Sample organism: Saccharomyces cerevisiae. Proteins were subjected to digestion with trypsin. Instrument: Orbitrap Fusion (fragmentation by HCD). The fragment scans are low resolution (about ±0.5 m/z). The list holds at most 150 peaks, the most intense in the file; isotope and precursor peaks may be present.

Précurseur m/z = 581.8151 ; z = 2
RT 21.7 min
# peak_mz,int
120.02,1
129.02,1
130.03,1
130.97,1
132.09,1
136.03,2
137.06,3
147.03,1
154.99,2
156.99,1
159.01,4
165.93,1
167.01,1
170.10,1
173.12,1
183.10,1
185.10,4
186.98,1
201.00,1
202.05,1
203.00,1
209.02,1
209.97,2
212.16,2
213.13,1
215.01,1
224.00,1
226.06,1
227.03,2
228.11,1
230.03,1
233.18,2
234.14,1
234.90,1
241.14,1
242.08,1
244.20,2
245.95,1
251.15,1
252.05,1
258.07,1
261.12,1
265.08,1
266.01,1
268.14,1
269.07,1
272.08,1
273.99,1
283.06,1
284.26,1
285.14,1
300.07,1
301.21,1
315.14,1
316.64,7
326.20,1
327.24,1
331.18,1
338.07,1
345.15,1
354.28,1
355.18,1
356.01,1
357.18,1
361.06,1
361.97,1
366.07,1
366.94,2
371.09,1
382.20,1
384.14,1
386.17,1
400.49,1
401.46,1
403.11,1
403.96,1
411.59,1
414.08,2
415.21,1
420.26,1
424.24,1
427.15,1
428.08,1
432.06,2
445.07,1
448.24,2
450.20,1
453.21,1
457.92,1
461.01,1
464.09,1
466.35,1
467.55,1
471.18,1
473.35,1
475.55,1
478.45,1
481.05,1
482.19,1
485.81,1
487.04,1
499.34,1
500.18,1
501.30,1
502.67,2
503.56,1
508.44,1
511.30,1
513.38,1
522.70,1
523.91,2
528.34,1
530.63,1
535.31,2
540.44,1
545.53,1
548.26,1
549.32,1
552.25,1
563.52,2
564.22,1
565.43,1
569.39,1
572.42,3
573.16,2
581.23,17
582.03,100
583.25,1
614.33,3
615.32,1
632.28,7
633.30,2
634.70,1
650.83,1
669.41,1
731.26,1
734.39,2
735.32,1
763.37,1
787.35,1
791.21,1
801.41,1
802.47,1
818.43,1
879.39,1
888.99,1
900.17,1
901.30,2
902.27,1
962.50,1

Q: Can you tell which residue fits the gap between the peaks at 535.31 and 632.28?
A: The gap equals 96.97 and corresponds to proline (P), which has a residue mass of 97.05.

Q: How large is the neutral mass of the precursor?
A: The calculation (m/z − 1.00728) × 2 returns 1161.616 Da.

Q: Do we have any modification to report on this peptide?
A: Yes, as follows: a heavy SILAC label on R9 and a heavy SILAC label on R10.

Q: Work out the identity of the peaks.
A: y1 185.10 | y4 535.31 | y5 632.28 | y5++ 316.64 | y8++ 502.67 | b4 432.06 | b4-H2O 414.08 | precursor-H2O++ 572.42 | y5 isotope 633.30

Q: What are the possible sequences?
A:
  SASWVPPSR[+10.0083]R[+10.0083] (prob. 0.99)

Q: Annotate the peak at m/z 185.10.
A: Assignment for m/z 185.10: y1, i.e. the last residue (R), charge 1+.

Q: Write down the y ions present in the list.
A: y1, y4, y5 and y8.

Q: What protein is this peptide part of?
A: High-affinity hexose transporter HXT6 (HXT6, P39003), residues 537 to 546; number of other genes with the same peptide: 5.

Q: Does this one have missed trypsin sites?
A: Missed sites: 0.